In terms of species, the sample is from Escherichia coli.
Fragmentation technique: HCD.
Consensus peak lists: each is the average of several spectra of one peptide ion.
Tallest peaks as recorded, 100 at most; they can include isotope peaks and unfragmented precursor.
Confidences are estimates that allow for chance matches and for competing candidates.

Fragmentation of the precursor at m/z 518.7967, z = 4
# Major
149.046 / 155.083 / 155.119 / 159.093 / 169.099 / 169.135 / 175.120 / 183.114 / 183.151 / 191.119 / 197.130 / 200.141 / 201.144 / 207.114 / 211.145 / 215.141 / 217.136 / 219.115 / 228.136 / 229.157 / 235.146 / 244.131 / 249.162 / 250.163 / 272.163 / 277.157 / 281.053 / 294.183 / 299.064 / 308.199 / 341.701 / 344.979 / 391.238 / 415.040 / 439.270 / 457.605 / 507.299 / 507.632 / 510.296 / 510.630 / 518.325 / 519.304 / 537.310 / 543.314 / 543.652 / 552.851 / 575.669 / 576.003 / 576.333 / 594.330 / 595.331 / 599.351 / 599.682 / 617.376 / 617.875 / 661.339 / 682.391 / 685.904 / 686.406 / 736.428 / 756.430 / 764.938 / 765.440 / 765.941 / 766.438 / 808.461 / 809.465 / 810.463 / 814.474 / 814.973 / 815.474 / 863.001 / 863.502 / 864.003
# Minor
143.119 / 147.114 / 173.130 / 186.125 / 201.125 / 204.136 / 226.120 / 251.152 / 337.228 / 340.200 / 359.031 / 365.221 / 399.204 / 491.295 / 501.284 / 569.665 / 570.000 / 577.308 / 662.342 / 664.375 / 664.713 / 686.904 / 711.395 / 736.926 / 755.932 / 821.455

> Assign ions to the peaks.
175.120,y1
552.851,y9^2
617.376,y10^2
685.904,y11^2
457.605,y11^3
736.428,y12^2
764.938,y13^2
510.296,y13^3
814.474,y14^2
543.314,y14^3
863.001,y15^2
575.669,y15^3
599.351,y16^3
277.157,b2
755.932,y13-18^2
756.430,y13-17^2
249.162,a2
250.163,a2 iso1
510.630,y13^3 iso1
543.652,y14^3 iso1
576.003,y15^3 iso1
576.333,y15^3 iso2
599.682,y16^3 iso1
617.875,y10^2 iso1
686.406,y11^2 iso1
686.904,y11^2 iso2
736.926,y12^2 iso1
765.440,y13^2 iso1
765.941,y13^2 iso2
766.438,y13^2 iso3
814.973,y14^2 iso1
815.474,y14^2 iso2
863.502,y15^2 iso1
864.003,y15^2 iso2

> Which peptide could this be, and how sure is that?
IYAPVGTHETLLAYLVRR, probability 0.99

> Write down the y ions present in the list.
y1, y9, y10, y11, y12, y13, y14, y15 and y16.

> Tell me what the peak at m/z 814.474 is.
At m/z 814.474: y14^2, corresponding to the last 14 residues (VGTHETLLAYLVRR), charge 2+.

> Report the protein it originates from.
Bifunctional protein PutA (putA, P09546), residues 539 to 556.